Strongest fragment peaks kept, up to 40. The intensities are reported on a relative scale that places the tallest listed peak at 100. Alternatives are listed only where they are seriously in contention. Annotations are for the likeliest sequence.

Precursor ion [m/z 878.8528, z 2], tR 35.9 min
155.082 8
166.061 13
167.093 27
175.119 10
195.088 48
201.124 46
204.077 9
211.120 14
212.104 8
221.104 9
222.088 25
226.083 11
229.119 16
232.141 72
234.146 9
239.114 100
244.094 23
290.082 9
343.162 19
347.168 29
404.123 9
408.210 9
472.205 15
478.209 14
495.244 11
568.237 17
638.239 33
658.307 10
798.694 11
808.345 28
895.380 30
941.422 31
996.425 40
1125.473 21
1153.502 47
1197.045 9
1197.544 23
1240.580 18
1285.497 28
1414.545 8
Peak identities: 175.119 y1, 232.141 y2, 347.168 y3, 478.209 y4, 638.239 y5, 808.345 y7, 895.380 y8, 996.425 y9, 1125.473 y10, 1285.497 y11, 1414.545 y12, 229.119 b2, 343.162 b3, 472.205 b4, 201.124 a2, 226.083 int. NE-18, 244.094 int. NE, 290.082 int. EC(cam), 404.123 int. NEC(cam)
Peptide: DINEC(cam)ETSGIC(cam)MN(deam)GR (confident)
PTMs: carbamidomethylation on C5, carbamidomethylation on C11 and deamidation on N13
Molecular formula: C66H109N21O29S3
Theoretical neutral mass: 1755.6862 Da
Bond coverage: 12 of 14

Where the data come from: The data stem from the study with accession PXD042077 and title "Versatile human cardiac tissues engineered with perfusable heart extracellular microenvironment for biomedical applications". Taxonomy: Sus scrofa domesticus. Porcine hearts decellularized and processed to ECM hydrogel; bottom-up proteomics digestion; LC-MS/MS on Q Exactive HF. Recorded for this sample: material: decellularized heart extracellular matrix hydrogel. enzyme=trypsin. Which instrument and fragmentation? Q Exactive HF and HCD.